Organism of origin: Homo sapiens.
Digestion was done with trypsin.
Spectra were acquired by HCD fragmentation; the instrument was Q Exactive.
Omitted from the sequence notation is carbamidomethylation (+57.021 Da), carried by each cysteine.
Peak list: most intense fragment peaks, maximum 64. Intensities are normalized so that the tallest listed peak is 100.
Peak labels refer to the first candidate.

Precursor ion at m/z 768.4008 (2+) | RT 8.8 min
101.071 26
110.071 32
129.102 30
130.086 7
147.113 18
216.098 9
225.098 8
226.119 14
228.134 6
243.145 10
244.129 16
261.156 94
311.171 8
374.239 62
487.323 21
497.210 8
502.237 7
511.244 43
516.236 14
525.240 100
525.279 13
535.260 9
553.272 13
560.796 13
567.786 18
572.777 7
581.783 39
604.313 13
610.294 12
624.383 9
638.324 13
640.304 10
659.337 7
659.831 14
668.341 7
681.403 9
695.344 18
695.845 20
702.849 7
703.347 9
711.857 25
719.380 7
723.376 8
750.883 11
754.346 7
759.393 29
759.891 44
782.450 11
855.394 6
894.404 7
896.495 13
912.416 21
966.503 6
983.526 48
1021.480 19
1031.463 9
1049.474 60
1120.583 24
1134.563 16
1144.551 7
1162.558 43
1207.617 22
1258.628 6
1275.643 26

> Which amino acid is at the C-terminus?
K (lysine).

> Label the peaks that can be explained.
- 525.240: b(10)++
- 261.156: y(2)
- 374.239: y(3)
- 1049.474: b(10)
- 983.526: y(9)
- 759.891: prec-NH3++
- 1162.558: b(11)
- 581.783: b(11)++
- 110.071: imm. H
- 129.102: y(1)-H2O
- 759.393: prec-H2O++
- 101.071: imm. Q
- 1275.643: b(12)
- 711.857: y(13)++
- 1120.583: y(10)
- 1207.617: y(11)
- 912.416: b(9)
- 487.323: y(4)
- 695.845: b(13)++ isotope
- 1021.480: a(10)
- 695.344: b(13)++
- 147.113: y(1)
- 244.129: y(2)-NH3
- 1134.563: a(11)
- 516.236: b(10)-H2O++
- 659.831: y(12)-NH3++
- 896.495: y(8)
- 604.313: y(11)++
- 525.279: a(5)
- 553.272: b(5)
- 560.796: y(10)++
- 638.324: b(12)++
- 782.450: y(7)
- 243.145: y(2)-H2O
- 640.304: b(6)
- 681.403: y(6)
- 1031.463: b(10)-H2O
- 535.260: b(5)-H2O
- 216.098: internal SQ
- 624.383: y(5)
- 703.347: y(13)-NH3++
- 225.098: internal SH
- 311.171: b(3)-H2O
- 754.346: b(7)
- 668.341: y(12)++
- 659.337: y(12)-H2O++
- 894.404: b(9)-H2O
- 1144.551: b(11)-H2O
- 572.777: b(11)-H2O++
- 702.849: y(13)-H2O++
- 130.086: y(1)-NH3
- 855.394: b(8)
- 966.503: y(9)-NH3
- 228.134: internal IN

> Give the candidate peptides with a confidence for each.
#1 LSQSHSNTGHIINK	almost certain

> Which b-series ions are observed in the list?
b5, b6, b7, b8, b9, b10, b11, b12 and b13.

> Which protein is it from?
Caveolae-associated protein 4 (CAVIN4, Q5BKX8), residues 75 to 88.